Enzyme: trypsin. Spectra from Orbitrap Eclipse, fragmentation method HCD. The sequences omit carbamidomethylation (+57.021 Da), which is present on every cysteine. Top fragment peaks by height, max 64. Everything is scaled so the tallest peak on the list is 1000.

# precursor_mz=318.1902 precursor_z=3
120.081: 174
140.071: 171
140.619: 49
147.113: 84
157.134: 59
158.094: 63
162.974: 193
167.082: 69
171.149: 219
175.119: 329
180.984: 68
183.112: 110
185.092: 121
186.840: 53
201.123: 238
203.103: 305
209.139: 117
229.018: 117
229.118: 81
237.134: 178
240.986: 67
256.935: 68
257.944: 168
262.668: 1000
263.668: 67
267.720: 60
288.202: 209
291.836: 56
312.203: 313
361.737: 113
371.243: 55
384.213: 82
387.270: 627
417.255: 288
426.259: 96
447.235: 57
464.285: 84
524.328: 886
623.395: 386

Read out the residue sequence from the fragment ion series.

At charge 3+, a precursor m/z of 318.1902 gives a neutral mass of 951.549 Da.

y ions read from the C-terminal end; the starting point is water plus a proton (19.018):
y1 175.119: +156.101 = R
y2 288.202: +113.083 = L/I
y3 387.270: +99.068 = V
y4 524.328: +137.058 = H
y5 623.395: +99.067 = V
End of the y ladder to MH+: 329.16 = an unresolved gap

Reading, N- to C-terminus: [329.16]VHVLR (unresolved stretches are given as masses). L = Leu or Ile.

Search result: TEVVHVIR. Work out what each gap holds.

- TEV: calculated 329.159, observed 329.16
The whole peptide comes to 951.550 Da, against 951.549 measured.

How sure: 99%
Fragment matches: {"262.668": "y4(2+)", "524.328": "y4", "387.270": "y3", "623.395": "y5", "175.119": "y1", "312.203": "y5(2+)", "203.103": "a2", "417.255": "y7-H2O(2+)", "201.123": "EV-CO internal", "288.202": "y2", "237.134": "VH internal", "209.139": "VH-CO internal", "361.737": "y6(2+)", "426.259": "y7(2+)", "229.118": "EV internal", "158.094": "y1-NH3"}